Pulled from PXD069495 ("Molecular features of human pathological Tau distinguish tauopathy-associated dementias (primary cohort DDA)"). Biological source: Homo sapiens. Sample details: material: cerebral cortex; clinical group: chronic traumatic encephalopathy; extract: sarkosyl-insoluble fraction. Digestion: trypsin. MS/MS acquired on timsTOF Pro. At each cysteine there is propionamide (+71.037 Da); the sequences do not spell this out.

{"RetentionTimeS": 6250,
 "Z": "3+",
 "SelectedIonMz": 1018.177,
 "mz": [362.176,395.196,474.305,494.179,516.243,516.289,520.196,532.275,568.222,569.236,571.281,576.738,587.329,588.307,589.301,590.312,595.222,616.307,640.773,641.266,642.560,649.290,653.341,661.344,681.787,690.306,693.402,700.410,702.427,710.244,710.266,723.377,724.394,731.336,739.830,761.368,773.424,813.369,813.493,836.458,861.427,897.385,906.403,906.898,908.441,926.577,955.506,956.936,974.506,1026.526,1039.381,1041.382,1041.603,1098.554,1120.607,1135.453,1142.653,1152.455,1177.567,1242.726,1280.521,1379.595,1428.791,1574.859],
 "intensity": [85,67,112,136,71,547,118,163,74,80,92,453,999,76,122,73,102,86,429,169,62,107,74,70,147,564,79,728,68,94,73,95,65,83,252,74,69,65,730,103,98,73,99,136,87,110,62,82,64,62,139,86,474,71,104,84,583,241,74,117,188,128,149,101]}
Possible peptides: {"M(+15.99)TCATDTNNIQVVFDAVTDIIIANNLR": "very high, 99%"}
Modifications: oxidation on M1 | Formula: C129H214N36O45S2 | Calculated monoisotopic mass: 3051.5005 Da | Intensity explained: 48% | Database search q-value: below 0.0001 | Order not fixed by the main ion series: M1-A4, T7-N9, F14-V17, N24-R27
Annotation: 516.289 y4, 587.329 y5, 700.410 y6, 813.493 y7, 926.577 y8, 1041.603 y9, 1142.653 y10, 1574.859 y14, 494.179 b4, 595.222 b5, 710.244 b6, 1039.381 b9, 1152.455 b10, 1280.521 b11, 1379.595 b12